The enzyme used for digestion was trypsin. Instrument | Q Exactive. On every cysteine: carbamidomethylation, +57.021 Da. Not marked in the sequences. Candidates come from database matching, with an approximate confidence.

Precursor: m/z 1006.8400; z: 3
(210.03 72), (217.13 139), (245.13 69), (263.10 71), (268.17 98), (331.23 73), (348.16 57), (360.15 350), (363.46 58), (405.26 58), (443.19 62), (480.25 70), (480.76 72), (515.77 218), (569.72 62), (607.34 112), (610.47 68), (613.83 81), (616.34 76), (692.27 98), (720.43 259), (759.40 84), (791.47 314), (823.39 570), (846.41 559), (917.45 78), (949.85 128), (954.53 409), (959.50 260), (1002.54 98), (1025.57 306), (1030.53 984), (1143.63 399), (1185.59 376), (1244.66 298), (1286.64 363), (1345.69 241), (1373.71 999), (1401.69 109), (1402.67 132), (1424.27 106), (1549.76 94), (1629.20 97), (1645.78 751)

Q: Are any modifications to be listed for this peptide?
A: No modification to report.

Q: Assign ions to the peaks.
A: 331.23 = y3 +AIK; 607.34 = y5 +FE; 720.43 = y6 +L; 791.47 = y7 +A; 954.53 = y8 +Y; 1025.57 = y9 +A; 1185.59 = y10 +C; 1286.64 = y11 +T; 1401.69 = y12 +D; 1645.78 = y14 +PF; 823.39 = y14++; 846.41 = b7; 959.50 = b8 +L; 480.25 = b8++; 1030.53 = b9 +A; 515.77 = b9++; 1244.66 = b11 +IT; 1373.71 = b12 +E; 917.45 = b16++; 613.83 = b11-H2O++; 1002.54 = a9; 217.13 = int(PF-CO); 245.13 = int(PF); 263.10 = int(FD); 348.16 = int(FEA); 360.15 = int(PFD); 692.27 = int(PFDTCA); 480.76 = b8++ iso1

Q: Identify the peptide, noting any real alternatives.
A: LRAENFDLAITEPFDTCAYALFEAIK, probability 99%

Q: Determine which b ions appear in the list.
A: b7, b8, b9, b11, b12 and b16.